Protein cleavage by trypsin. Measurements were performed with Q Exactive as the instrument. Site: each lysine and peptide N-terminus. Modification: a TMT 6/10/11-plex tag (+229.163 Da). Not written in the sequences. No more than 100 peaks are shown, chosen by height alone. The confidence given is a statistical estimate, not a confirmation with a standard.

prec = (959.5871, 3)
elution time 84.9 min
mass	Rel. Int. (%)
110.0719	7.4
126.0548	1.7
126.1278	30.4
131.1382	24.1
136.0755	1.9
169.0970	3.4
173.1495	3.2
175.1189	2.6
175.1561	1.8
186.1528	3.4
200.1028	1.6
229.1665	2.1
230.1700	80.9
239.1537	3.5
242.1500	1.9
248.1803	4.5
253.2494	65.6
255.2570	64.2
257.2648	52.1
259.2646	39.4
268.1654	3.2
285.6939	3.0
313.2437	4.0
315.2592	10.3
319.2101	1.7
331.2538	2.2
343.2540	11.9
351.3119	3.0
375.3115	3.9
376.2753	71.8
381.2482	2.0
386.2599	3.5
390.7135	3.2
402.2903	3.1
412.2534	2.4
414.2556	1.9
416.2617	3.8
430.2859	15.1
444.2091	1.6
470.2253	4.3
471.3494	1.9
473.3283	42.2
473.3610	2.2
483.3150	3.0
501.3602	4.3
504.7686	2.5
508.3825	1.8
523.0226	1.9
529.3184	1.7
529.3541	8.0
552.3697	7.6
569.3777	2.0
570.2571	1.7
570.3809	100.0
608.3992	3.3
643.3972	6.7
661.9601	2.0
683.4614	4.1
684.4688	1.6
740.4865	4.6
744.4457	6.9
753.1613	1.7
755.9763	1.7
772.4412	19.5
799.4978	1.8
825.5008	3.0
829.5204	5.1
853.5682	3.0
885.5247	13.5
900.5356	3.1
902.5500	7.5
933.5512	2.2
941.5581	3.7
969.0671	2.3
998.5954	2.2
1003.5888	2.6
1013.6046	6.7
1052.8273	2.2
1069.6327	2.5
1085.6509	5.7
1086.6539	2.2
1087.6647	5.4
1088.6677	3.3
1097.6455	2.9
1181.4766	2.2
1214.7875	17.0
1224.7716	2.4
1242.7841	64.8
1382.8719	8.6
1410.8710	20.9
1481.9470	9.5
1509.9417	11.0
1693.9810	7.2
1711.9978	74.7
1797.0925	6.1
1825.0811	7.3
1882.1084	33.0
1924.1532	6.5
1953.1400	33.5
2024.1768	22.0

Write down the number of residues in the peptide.
22 residues long.

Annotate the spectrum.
{"126.1278": "reporter", "131.1382": "reporter", "169.0970": "int PA", "200.1028": "int GAA", "230.1700": "whole tag", "242.1500": "int IGA", "268.1654": "int PAV", "285.6939": "y3^2", "315.2592": "a1", "343.2540": "b1", "376.2753": "y1", "381.2482": "int LGLP", "402.2903": "a2", "430.2859": "b2", "470.2253": "int PAVSD", "471.3494": "int LK", "473.3283": "y2", "501.3602": "a3", "529.3541": "b3", "552.3697": "y3-18", "570.3809": "y3", "643.3972": "b4", "683.4614": "y4", "684.4688": "y4 13C", "740.4865": "y5", "744.4457": "a5", "772.4412": "b5", "853.5682": "y6", "885.5247": "b6", "941.5581": "b14^2", "1003.5888": "b16-18^2", "1097.6455": "b18^2", "1214.7875": "a7", "1224.7716": "b7-18", "1242.7841": "b7", "1382.8719": "a9", "1410.8710": "b9", "1481.9470": "a10", "1509.9417": "b10", "1693.9810": "b12-18", "1711.9978": "b12", "1797.0925": "a13", "1825.0811": "b13", "1882.1084": "b14", "1953.1400": "b15", "2024.1768": "b16"}

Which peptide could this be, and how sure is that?
  LSVNELKPAVSDIGAALGLPPK	almost certain

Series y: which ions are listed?
y1, y2, y3, y4, y5 and y6.

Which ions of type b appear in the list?
b1, b2, b3, b4, b5, b6, b7, b9, b10, b12, b13, b14, b15, b16 and b18.